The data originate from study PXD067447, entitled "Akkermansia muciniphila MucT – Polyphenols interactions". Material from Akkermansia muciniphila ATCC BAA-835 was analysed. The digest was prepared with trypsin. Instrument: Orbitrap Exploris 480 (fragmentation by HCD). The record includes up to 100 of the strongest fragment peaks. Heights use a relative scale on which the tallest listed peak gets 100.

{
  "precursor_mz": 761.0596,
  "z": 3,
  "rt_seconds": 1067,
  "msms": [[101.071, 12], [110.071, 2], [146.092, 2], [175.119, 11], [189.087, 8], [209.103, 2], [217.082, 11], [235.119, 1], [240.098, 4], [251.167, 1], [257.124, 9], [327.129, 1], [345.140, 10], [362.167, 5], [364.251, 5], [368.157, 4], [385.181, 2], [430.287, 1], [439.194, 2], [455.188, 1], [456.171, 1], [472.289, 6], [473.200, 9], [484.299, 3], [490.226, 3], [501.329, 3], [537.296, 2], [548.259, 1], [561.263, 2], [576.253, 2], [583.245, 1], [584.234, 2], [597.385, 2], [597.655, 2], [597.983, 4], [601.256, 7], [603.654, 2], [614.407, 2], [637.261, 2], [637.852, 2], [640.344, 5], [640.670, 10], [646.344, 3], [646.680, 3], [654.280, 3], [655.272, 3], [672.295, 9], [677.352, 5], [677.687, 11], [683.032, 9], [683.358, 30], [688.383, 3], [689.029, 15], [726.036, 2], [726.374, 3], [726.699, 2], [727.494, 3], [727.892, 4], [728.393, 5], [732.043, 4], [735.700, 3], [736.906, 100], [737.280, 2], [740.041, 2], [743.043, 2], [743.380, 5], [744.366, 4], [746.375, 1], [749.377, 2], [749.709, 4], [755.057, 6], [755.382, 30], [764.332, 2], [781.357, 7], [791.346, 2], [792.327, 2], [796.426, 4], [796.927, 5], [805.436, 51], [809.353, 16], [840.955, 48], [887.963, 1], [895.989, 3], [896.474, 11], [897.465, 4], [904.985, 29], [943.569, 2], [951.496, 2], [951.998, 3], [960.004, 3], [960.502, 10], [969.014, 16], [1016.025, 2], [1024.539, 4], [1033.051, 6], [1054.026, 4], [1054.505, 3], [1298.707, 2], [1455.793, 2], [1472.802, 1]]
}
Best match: SEQQQAHPTTTESELIAVRR
Posterior probability: 99%
Alternative assignments: -
Mods: none
Molecular formula: C94H157N31O35
Monoisotopic mass: 2280.1458 Da
Ions assigned:
101.07	imm(Q)
110.07	imm(H)
175.12	y1
189.09	a2
209.10	internal AH
217.08	b2
235.12	internal HP
251.17	y4²⁺
257.12	internal QQ
327.13	b3-H2O
345.14	b3
364.25	y6²⁺
385.18	internal QQQ
430.29	y3
455.19	b4-H2O
456.17	b4-NH3
472.29	y8²⁺
473.20	b4
484.30	y4-NH3
501.33	y4
583.25	b5-H2O
584.23	b5-NH3
597.39	y5-NH3
601.26	b5
614.41	y5
637.85	y11²⁺
646.34	y17³⁺
646.68	y17³⁺+i
654.28	b6-H2O
655.27	b6-NH3
672.30	b6
688.38	y12²⁺
689.03	y18³⁺
727.49	y6
728.39	y13-NH3²⁺
732.04	y19³⁺
736.91	y13²⁺
755.06	parent-H2O³⁺
755.38	parent-NH3³⁺
781.36	a7
791.35	b7-H2O
792.33	b7-NH3
796.43	y14-H2O²⁺
796.93	y14-NH3²⁺
805.44	y14²⁺
809.35	b7
840.96	y15²⁺
896.47	y16-NH3²⁺
904.99	y16²⁺
943.57	y8
960.00	y17-H2O²⁺
960.50	y17-NH3²⁺
969.01	y17²⁺
1024.54	y18-NH3²⁺
1033.05	y18²⁺
1054.03	b19²⁺
1455.79	y13-NH3
1472.80	y13